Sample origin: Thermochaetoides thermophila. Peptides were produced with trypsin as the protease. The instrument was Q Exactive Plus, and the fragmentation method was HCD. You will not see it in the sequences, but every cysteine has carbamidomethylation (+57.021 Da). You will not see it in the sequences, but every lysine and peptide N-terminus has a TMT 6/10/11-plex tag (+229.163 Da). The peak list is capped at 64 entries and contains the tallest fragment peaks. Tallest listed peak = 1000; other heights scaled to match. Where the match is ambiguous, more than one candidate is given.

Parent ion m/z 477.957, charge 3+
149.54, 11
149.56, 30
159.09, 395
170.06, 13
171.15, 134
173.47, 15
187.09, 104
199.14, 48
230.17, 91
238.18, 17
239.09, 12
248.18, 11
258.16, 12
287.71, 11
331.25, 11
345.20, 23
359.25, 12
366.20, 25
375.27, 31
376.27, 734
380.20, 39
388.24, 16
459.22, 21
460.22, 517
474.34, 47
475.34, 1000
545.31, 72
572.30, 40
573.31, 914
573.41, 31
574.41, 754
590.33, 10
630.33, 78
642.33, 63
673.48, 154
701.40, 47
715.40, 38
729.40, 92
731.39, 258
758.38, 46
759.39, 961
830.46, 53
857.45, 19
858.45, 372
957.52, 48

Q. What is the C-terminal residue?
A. That is lysine (K).

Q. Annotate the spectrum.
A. 376.27 (y1 +K); 475.34 (y2 +V); 238.18 (y2^2); 574.41 (y3 +V); 287.71 (y3^2); 673.48 (y4 +V); 345.20 (b1 +D); 460.22 (b2 +D); 573.31 (b3 +L); 759.39 (b4 +W); 858.45 (b5 +V); 957.52 (b6 +V); 359.25 (y1-17); 545.31 (a3); 731.39 (a4); 830.46 (a5); 171.15 (internal-VV-28); 199.14 (internal-VV); 159.09 (immonium W); 230.17 (whole tag)

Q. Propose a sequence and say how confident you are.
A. DDLWVVVK
P(correct): 0.99

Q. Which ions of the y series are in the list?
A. y1, y2, y3 and y4.

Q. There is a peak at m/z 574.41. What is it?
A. m/z 574.41: y3, the last 3 residues (VVK), charge 1+.

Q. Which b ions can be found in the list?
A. b1, b2, b3, b4, b5 and b6.

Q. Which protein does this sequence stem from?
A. fumarate reductase (NADH) (CTHT_0054940, G0SBV6, Chaetomium thermophilum), residues 555 to 562.